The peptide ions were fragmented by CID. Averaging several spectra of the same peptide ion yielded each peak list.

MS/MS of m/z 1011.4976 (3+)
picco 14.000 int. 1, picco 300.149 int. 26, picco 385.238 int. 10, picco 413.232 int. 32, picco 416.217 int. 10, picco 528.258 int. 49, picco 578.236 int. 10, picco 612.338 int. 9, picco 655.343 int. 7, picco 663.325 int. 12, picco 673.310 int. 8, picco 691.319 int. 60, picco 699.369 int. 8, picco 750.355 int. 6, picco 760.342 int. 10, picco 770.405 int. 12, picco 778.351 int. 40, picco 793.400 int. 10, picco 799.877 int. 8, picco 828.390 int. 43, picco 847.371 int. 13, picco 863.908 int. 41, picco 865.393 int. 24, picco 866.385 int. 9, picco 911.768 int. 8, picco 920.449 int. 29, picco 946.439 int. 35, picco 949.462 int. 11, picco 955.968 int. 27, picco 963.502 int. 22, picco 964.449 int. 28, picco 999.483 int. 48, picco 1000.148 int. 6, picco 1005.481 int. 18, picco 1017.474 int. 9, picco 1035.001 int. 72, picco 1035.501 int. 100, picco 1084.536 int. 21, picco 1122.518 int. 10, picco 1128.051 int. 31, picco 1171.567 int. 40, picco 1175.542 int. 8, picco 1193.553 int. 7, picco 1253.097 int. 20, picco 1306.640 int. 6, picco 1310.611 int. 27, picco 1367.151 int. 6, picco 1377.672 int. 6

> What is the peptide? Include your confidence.
ADLLDYSSVASAIAGC(cam)EGVFHVASPVPSGR [0.99]

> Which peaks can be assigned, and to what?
{"300.149": "b3", "385.238": "a4", "413.232": "b4", "416.217": "y4", "528.258": "b5", "612.338": "y6", "655.343": "y13 2+", "663.325": "a6", "673.310": "b6-H2O", "691.319": "b6", "699.369": "y7", "750.355": "a7", "760.342": "b7-H2O", "770.405": "y8", "778.351": "b7", "799.877": "y15 2+", "828.390": "y16 2+", "847.371": "b8-H2O", "863.908": "y17 2+", "911.768": "y27 3+", "920.449": "y18 2+", "946.439": "b9-H2O", "949.462": "y28 3+", "955.968": "y19 2+", "964.449": "b9", "999.483": "y20 2+", "1005.481": "precursor-H2O 3+", "1017.474": "b10-H2O", "1035.001": "y21 2+", "1035.501": "y21 2+ iso1", "1084.536": "y22 2+", "1122.518": "b11", "1128.051": "y23 2+", "1171.567": "y24 2+", "1175.542": "b12-H2O", "1193.553": "b12", "1253.097": "y25 2+", "1306.640": "b13", "1310.611": "y26 2+", "1367.151": "y27 2+", "1377.672": "b14"}